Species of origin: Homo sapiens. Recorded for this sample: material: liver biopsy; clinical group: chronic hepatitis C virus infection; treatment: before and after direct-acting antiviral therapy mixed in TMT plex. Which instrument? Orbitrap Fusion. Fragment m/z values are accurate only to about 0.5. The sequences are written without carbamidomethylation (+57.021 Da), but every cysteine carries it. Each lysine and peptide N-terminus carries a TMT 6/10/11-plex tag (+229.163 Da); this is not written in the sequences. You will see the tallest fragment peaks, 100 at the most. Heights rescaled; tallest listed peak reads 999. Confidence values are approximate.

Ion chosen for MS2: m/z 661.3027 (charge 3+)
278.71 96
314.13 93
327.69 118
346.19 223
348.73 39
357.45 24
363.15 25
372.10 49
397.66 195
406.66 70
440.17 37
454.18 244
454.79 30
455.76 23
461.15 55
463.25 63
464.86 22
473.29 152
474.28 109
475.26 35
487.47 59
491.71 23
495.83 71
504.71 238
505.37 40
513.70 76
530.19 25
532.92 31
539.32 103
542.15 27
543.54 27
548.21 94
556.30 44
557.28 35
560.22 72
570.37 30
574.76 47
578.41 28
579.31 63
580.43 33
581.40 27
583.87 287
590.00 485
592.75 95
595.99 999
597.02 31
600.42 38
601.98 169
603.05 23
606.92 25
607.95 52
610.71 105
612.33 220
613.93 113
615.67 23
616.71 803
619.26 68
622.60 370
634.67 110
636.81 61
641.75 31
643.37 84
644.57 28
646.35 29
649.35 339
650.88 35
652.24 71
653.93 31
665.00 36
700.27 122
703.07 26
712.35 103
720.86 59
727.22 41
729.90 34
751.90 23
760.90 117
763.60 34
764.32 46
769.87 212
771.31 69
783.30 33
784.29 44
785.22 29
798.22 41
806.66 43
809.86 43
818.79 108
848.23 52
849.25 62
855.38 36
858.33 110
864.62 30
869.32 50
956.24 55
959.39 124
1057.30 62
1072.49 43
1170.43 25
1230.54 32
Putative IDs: {"S[Phospho]RTASLTSAAS[Phospho]VDGNR": "likely, 70%", "SRT[Phospho]ASLTSAAS[Phospho]VDGNR": "unlikely, 25%"}
Precursor neutral mass: 1980.886 Da
Ion assignments for the leading candidate:
- b3-H3PO4++, 278.71
- b4-H3PO4++, 314.13
- b3++, 327.69
- y3, 346.19
- y4, 461.15
- b7-H3PO4++, 464.86
- b8-H2O++, 548.21
- b3-H3PO4, 556.30
- y5, 560.22
- b10-H3PO4++, 579.31
- b9-H2O++, 583.87
- b9++, 592.75
- y7-H3PO4, 700.27
- y6, 727.22
- b13-H3PO4++, 769.87
- b13++, 818.79
- b15-H3PO4++, 855.38
- y9-H3PO4, 858.33
- y8, 869.32
- y9, 956.24
- y10-H3PO4, 959.39
- y10, 1057.30
- y11-H3PO4, 1072.49
- y11, 1170.43